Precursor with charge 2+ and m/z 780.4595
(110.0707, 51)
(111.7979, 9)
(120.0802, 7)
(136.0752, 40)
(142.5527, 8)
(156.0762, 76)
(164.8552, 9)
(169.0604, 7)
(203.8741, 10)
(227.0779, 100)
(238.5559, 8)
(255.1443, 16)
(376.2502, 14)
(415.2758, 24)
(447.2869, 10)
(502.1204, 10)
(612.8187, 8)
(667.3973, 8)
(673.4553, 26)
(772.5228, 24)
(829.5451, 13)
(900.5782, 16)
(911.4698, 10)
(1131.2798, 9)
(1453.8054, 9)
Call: [+304.2071]-AALLVGAYELVH (99%)
Chemical formula: C67[13C]7H119N15[15N]2O19
Error: +0.1 ppm
Intensity explained: 55%
Bond coverage: 8 of 11
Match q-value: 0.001
Observed mass: 1558.904 Da
Matched peaks: 156.0762 y1+; 110.0707 imm. H; 136.0752 imm. Y; 673.4553 b4+; 772.5228 b5+; 900.5782 b7+; 255.1443 y2+; 376.2502 b1+; 829.5451 b6+; 447.2869 b2+

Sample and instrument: Digestion protease: trypsin. Acquired on Orbitrap Exploris 480. Fragment m/z values are singly charged equivalents where a charge could be assigned, and as recorded otherwise.